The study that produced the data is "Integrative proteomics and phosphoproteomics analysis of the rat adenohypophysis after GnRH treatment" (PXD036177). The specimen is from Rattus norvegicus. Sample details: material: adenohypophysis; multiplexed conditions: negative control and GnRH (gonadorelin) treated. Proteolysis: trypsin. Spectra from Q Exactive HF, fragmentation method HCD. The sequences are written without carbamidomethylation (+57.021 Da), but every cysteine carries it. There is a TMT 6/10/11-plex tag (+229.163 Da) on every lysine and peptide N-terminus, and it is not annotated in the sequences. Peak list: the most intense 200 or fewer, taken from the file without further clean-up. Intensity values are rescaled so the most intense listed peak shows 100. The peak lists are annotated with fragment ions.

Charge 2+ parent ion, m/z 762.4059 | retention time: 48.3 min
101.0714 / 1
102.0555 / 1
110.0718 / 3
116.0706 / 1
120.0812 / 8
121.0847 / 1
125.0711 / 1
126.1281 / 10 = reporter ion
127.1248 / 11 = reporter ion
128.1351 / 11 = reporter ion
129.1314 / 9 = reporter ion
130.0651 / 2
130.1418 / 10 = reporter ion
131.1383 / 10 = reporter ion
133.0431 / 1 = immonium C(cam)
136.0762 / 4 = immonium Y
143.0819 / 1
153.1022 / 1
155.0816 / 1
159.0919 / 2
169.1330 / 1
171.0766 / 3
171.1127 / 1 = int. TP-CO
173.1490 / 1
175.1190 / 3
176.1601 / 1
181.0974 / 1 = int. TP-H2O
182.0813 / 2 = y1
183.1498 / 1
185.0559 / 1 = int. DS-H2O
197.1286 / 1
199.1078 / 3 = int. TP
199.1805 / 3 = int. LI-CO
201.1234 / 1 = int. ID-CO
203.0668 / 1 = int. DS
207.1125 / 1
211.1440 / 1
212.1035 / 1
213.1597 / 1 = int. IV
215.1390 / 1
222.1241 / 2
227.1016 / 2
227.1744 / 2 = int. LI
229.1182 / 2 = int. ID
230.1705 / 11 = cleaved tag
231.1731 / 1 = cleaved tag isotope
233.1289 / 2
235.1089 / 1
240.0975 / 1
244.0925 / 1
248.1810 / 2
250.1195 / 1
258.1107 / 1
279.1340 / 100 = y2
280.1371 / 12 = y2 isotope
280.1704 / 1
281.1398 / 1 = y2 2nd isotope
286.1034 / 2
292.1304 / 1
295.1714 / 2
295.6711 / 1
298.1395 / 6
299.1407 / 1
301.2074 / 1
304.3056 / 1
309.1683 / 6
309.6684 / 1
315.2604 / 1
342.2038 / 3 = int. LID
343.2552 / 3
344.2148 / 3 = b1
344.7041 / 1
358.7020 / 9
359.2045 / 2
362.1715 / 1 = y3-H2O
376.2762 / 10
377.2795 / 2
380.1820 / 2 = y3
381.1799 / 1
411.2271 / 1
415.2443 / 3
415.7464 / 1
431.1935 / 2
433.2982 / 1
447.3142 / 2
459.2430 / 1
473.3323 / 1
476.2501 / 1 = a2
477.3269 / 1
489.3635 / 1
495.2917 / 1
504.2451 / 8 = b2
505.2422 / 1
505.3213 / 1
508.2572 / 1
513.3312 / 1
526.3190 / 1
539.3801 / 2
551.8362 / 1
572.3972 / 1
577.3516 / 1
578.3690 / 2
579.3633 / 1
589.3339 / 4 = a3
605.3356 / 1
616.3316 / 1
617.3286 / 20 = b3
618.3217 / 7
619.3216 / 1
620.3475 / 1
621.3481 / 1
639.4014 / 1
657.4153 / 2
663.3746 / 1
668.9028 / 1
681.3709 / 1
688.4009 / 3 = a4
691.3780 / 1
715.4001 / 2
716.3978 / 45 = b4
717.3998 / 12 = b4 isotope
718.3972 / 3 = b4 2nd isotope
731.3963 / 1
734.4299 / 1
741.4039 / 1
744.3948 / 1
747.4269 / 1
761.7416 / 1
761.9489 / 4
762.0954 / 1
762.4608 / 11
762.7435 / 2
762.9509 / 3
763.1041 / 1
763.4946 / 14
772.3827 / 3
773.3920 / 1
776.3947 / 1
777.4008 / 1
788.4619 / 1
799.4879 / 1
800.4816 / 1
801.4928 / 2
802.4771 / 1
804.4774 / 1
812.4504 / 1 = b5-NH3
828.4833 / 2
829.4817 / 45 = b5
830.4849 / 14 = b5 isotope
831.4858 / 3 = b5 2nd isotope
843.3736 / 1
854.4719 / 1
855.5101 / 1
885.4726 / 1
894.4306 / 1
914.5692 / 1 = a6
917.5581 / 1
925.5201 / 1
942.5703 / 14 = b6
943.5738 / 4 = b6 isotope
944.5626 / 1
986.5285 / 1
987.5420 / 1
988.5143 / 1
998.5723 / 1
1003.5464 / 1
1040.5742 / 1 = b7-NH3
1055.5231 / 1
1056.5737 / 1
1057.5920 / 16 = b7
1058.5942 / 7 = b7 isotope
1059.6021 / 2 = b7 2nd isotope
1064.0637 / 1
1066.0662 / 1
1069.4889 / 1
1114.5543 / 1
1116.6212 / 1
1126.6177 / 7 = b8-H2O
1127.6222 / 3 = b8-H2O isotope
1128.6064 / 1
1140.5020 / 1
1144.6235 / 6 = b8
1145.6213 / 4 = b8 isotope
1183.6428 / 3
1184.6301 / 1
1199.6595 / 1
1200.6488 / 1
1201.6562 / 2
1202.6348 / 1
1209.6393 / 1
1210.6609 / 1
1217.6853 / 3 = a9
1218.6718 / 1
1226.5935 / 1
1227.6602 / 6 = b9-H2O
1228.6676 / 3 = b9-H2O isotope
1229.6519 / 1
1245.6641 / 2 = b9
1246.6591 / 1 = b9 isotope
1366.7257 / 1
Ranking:
#1 NCIVLIDSTPY, probability 99%
Molecular formula: C65[13C]4H111N14[15N]O21S
Precursor error: +4.5 ppm
Precursor neutral mass: 1522.797 Da
Specificity: one end was not made by the enzyme